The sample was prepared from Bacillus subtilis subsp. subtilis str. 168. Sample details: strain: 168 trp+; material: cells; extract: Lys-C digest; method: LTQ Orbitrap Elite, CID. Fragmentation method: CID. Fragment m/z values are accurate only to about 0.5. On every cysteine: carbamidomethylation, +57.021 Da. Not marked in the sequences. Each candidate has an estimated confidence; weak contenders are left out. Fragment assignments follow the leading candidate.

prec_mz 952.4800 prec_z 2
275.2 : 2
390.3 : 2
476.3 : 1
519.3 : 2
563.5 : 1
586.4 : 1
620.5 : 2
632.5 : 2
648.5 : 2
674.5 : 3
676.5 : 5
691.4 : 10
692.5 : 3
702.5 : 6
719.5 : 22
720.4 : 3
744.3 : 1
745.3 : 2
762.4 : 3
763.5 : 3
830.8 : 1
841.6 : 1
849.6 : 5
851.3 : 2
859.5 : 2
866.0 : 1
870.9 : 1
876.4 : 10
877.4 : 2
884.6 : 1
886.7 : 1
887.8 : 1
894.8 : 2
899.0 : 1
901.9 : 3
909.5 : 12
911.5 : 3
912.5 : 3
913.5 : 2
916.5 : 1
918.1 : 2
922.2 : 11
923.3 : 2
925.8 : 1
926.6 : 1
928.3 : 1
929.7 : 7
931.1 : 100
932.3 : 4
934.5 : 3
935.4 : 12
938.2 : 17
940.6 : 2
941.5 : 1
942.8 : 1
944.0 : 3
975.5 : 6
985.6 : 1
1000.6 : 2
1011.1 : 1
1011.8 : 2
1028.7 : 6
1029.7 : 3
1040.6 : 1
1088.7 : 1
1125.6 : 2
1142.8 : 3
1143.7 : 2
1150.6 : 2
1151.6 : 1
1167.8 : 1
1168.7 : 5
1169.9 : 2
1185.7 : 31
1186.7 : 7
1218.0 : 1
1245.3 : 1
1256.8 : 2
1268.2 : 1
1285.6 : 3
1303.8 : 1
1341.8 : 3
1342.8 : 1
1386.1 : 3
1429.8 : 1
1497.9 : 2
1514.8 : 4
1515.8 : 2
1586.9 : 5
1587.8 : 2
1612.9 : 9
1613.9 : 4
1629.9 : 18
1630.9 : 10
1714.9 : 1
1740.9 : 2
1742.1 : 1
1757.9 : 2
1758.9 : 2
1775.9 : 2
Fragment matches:
  275.2 y2 +QK
  390.3 y3 +D
  519.3 y4 +E
  762.4 y6 +NE
  876.4 y7 +N
  975.5 y8 +V
  1185.7 y10 +PI
  1341.8 y12 +GV
  849.6 y15(2+) +RIS
  620.5 b5
  719.5 b6 +V
  929.7 b8 +PI
  1028.7 b9 +V
  1142.8 b10 +N
  1514.8 b13 +NEE
  1629.9 b14 +D
  1757.9 b15 +Q
  859.5 y7-NH3
  1168.7 y10-NH3
  702.5 b6-NH3
  911.5 b8-H2O
  1612.9 b14-NH3
  691.4 a6
  1000.6 a9
  720.4 b6 13C
  877.4 y7 13C
  1029.7 b9 13C
  1143.7 b10 13C
  1169.9 y10-NH3 13C
  1186.7 y10 13C
  1342.8 y12 13C
  1515.8 b13 13C
  1613.9 b14-NH3 13C
  1630.9 b14 13C
  1758.9 b15 13C
Best match: (carb)-YRISGVPIVNNEEDQK
Probability: 85%
Next best: none
Modified residues: carbamylation on the N-terminus; Elemental formula: C81H130N24O29; Calculated mass: 1902.9436 Da; Precursor error: +1.0 ppm; Bond coverage: 11 of 15; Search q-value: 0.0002; Protein's organism: Bacillus subtilis; Measured neutral mass: 1902.945 Da; Order not fixed by the main ion series: R2-S4, P7-I8, N11-E12